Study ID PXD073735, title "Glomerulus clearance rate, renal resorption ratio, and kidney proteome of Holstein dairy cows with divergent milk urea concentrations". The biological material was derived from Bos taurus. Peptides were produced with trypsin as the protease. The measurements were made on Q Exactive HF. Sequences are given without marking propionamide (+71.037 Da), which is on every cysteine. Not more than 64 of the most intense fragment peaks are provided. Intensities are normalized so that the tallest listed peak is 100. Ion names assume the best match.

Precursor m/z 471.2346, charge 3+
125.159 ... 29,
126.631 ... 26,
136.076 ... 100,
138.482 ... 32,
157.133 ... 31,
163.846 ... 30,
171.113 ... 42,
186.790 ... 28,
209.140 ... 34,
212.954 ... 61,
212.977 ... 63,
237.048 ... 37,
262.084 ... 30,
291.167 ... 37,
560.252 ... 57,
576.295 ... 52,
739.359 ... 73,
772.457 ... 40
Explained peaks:
y3 +SGK: 291.17
y6 +ADV: 576.30
y7 +Y: 739.36
b5: 560.25
imm(Y): 136.08
Likeliest peptide: VQNM(ox)ALYADVSGK
Estimated confidence: probable
Chemical formula: C60H98N16O21S
Error: +0.5 ppm
Bond coverage: 4 of 12
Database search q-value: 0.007
Species: Bos taurus
Neutral mass: 1410.682 Da
Order not shown by the fragments: V1-A5, A8-V10, S11-K13